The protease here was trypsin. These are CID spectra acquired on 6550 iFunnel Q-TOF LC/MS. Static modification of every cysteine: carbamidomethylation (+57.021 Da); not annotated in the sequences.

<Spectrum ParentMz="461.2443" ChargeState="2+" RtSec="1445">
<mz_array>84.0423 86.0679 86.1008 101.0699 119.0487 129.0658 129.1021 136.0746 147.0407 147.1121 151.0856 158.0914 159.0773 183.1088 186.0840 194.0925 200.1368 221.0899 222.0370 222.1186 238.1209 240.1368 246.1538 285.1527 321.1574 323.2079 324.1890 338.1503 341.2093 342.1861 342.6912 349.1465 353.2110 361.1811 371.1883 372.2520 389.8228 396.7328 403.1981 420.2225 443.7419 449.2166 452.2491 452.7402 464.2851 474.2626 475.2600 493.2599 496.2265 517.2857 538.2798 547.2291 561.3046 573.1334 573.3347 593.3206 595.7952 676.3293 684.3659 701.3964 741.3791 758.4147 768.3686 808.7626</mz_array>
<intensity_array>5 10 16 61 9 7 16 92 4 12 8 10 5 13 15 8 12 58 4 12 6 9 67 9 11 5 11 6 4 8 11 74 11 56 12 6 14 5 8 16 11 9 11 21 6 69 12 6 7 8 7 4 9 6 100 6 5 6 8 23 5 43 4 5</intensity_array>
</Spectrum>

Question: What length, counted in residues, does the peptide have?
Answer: Residue count: 8.

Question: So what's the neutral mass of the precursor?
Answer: Using (m/z − 1.00728) × 2, the mass is 920.474 Da.

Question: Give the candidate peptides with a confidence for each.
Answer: {"YGQVIDAR": "99%"}

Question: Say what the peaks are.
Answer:
101.0699	immonium Q
136.0746	immonium Y
158.0914	y1-NH3
221.0899	b2
246.1538	y2
285.1527	int. GQV
321.1574	a3
342.6912	y6-NH3^2
349.1465	b3
361.1811	y3
474.2626	y4
561.3046	b5
573.3347	y5
676.3293	b6
684.3659	y6-NH3
701.3964	y6
741.3791	y7-NH3
758.4147	y7

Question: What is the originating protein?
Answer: Glycine-rich RNA-binding protein 2 (L484_007114, W9RRE1, Morus notabilis), residues 66 to 73.

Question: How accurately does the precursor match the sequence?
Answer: The mass error is +2.7 ppm, as the calculated m/z is 461.2431.